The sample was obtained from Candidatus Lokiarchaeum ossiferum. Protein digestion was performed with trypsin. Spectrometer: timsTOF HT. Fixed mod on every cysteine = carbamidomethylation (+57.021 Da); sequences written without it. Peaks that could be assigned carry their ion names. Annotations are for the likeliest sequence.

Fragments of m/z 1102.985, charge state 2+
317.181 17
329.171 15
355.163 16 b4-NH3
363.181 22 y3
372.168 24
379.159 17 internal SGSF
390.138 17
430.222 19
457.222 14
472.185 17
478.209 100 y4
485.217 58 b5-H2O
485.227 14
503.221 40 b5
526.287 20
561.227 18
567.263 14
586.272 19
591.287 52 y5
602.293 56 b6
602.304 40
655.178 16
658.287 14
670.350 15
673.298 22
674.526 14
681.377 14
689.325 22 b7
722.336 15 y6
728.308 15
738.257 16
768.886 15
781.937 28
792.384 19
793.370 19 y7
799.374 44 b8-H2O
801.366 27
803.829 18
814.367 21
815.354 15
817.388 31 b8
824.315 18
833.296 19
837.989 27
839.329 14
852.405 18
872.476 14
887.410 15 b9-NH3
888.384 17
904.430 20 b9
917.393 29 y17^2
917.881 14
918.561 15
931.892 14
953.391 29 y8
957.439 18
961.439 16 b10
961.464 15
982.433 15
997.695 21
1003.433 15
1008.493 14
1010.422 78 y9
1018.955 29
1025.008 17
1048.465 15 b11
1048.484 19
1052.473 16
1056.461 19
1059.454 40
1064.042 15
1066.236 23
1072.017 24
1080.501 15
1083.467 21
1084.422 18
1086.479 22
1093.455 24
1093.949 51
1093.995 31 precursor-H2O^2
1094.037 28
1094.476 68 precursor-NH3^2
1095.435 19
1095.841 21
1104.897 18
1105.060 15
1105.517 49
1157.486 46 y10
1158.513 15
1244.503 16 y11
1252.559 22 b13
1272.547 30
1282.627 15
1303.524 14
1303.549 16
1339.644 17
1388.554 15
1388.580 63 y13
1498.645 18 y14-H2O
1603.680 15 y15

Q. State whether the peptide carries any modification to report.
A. No modifications to list.

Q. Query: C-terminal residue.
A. That is arginine (R).

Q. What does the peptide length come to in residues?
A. Residue count: 21.

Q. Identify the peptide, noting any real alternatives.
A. GNISMVSQSGSFGCAMIDGMR
Match confidence: almost certain

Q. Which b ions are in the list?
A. b5, b6, b7, b8, b9, b10, b11 and b13.